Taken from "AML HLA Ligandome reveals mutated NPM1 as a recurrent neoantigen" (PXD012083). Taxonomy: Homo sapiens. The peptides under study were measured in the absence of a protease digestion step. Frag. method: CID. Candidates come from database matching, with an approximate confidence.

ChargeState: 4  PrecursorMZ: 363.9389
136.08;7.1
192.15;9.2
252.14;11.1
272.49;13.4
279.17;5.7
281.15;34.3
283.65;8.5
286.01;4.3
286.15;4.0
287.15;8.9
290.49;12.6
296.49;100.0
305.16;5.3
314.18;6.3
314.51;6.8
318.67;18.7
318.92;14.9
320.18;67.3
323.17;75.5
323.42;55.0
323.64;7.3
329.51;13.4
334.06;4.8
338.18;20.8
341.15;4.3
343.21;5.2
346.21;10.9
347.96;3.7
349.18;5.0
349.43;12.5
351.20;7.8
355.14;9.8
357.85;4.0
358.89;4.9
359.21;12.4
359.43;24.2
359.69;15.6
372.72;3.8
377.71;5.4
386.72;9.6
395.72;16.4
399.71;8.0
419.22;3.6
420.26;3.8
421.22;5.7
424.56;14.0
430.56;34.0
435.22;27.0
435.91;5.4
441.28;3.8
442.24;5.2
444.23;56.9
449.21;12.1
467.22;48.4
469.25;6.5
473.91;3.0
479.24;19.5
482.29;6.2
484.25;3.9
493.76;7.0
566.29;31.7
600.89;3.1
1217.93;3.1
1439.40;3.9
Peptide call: [+42.0106]-MRRSKADVERY
Posterior probability: 0.98
Theoretical neutral mass: 1451.7303 Da; Mass error: -2.6 ppm; Cleavages seen: 7 of 10; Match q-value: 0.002; Order not shown by the fragments: M1-R3, S4-K5
Ions assigned:
m/z 136.08: immonium Y
m/z 283.65: y4²⁺
m/z 286.15: int ER
m/z 296.49: b7³⁺
m/z 329.51: b8³⁺
m/z 338.18: y2
m/z 351.20: b5²⁺
m/z 359.43: parent-H2O⁴⁺
m/z 359.69: parent-H2O⁴⁺+i
m/z 377.71: b6-H2O²⁺
m/z 386.72: b6²⁺
m/z 424.56: b10³⁺
m/z 435.22: b7-H2O²⁺
m/z 444.23: b7²⁺
m/z 449.21: y3-H2O
m/z 467.22: y3
m/z 484.25: y8²⁺
m/z 493.76: b8²⁺
m/z 566.29: y4